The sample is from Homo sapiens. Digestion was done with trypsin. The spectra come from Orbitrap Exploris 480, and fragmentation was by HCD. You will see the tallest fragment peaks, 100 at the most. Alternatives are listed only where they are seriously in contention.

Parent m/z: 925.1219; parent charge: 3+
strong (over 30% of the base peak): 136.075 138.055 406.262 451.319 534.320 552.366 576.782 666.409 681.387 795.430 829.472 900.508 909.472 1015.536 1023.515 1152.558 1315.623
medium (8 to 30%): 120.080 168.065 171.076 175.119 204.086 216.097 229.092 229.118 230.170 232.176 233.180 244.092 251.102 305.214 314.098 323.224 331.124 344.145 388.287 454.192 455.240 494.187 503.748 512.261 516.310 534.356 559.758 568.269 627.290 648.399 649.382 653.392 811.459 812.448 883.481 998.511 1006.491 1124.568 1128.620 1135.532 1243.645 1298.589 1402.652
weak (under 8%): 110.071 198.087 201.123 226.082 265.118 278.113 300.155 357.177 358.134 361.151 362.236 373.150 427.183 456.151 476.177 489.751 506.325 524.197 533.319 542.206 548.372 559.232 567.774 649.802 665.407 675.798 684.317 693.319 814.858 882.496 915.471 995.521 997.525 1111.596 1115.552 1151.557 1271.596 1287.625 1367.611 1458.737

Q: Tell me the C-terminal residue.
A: K, that is, lysine.

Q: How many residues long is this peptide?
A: Number of residues: 18.

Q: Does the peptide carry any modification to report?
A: Yes, the peptide bears a TMTpro tag on the N-terminus and a TMTpro tag on K18.

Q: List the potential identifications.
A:
* (+304.21)-TQFNNNEYSQDLDAYNTK(+304.21) - firm, 99%

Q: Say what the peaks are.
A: 120.080 immonium F; 136.075 immonium Y; 198.087 internal SQ-H2O; 201.123 internal DL-CO; 216.097 internal SQ; 226.082 internal NE-H2O; 229.092 internal NN; 229.118 internal DL; 244.092 internal NE; 251.102 internal YS; 278.113 internal YN; 300.155 internal LDA; 305.214 cleaved tag; 331.124 internal SQD; 344.145 internal DLD; 357.177 internal QDL; 358.134 internal NNE; 406.262 b1; 451.319 y1; 494.187 internal NEYS; 506.325 a2; 516.310 b2-H2O; 534.320 b2; 534.356 y2-H2O; 552.366 y2; 648.399 y3-H2O; 649.382 y3-NH3; 653.392 a3; 666.409 y3; 681.387 b3; 795.430 b4; 811.459 y4-H2O; 812.448 y4-NH3; 829.472 y4; 882.496 y5-H2O; 883.481 y5-NH3; 900.508 y5; 909.472 b5; 995.521 a6; 997.525 y6-H2O; 998.511 y6-NH3; 1006.491 b6-NH3; 1015.536 y6; 1023.515 b6; 1111.596 y7-NH3; 1124.568 a7; 1128.620 y7; 1135.532 b7-NH3; 1152.558 b7; 1243.645 y8; 1287.625 a8; 1298.589 b8-NH3; 1315.623 b8; 1402.652 b9; 1458.737 y10

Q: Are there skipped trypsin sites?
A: None present.

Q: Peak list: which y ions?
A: y1, y2, y3, y4, y5, y6, y7, y8 and y10.